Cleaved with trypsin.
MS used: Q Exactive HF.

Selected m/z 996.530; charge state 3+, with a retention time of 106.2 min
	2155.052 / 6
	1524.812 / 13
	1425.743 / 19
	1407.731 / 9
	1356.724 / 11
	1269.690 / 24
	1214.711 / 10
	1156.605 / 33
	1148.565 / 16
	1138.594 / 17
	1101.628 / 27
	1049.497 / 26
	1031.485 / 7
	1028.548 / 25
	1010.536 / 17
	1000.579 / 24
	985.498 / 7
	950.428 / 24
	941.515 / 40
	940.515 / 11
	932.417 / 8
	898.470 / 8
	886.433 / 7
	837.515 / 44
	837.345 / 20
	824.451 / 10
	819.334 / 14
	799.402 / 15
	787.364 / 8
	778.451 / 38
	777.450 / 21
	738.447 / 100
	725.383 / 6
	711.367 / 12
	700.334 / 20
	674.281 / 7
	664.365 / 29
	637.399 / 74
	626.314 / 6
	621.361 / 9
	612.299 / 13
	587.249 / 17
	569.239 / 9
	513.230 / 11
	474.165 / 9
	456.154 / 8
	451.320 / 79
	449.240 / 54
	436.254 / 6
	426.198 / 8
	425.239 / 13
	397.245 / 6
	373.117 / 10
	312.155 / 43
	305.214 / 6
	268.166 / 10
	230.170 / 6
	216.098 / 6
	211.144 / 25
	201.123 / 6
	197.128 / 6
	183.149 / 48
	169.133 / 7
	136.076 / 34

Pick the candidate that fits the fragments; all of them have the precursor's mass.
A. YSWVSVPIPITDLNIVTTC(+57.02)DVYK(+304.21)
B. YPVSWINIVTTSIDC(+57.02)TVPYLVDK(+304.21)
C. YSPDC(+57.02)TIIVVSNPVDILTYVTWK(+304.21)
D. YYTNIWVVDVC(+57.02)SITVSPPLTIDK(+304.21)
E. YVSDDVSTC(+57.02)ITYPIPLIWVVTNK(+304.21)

C, peptide YSPDC(+57.02)TIIVVSNPVDILTYVTWK(+304.21). A count of matched b and y ions gives 2 for A, 1 for B, 11 for C, 2 for D and 1 for E.

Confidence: 99%
Fragment assignments: 136.076 -> immonium Y; 169.133 -> internal-PV-CO; 197.128 -> internal-PV; 201.123 -> internal-VT; 305.214 -> whole tag; 312.155 -> internal-PVD; 373.117 -> internal-PDC(+57.02); 425.239 -> internal-PVDI; 426.198 -> internal-NPVD; 451.320 -> y1; 474.165 -> internal-PDC(+57.02)T; 587.249 -> internal-PDC(+57.02)TI; 637.399 -> y2; 700.334 -> internal-PDC(+57.02)TII; 738.447 -> y3; 819.334 -> b7-H2O; 837.345 -> b7; 837.515 -> y4; 932.417 -> b8-H2O; 950.428 -> b8; 1000.579 -> y5; 1031.485 -> b9-H2O; 1049.497 -> b9; 1101.628 -> y6; 1148.565 -> b10; 1214.711 -> y7